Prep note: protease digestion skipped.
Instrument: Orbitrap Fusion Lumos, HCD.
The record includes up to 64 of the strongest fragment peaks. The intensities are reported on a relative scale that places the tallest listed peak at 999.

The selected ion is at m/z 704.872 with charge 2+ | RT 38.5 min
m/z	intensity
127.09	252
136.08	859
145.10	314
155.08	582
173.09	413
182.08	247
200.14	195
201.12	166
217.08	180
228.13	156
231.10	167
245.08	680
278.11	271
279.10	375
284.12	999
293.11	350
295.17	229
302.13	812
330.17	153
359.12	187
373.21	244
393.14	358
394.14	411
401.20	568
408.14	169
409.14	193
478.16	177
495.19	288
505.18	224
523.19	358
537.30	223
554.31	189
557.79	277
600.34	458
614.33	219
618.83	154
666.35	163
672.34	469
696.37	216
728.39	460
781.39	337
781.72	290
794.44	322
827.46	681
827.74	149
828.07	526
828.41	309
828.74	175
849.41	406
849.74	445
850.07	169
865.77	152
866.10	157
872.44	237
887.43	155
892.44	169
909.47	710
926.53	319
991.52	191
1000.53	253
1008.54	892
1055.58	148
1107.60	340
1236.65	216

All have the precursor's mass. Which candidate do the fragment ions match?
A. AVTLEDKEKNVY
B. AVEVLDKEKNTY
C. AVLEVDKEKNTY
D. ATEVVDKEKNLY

Answer: D (ATEVVDKEKNLY). Compare the matched b and y ions: 2 for A, 2 for B, 2 for C and 18 for D.

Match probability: 99%
Ion assignments: b3-H2O 284.12, y8 1008.54, Imm-Y 136.08, b3 302.13, y7 909.47, b2-H2O 155.08, b4 401.20, b2 173.09, y9 1107.60, y6 794.44, a2 145.10, b10^2 557.79, b9 1000.53, y1 182.08, a4 373.21, b8 872.44, y2 295.17, y4 537.30, b11^2 614.33, y10 1236.65, int NL-CO 200.14, y8-NH3 991.52, y9^2 554.31, y7-NH3 892.44, int TE 231.10, y5 666.35, int NL 228.13, y10^2 618.83, int TEV 330.17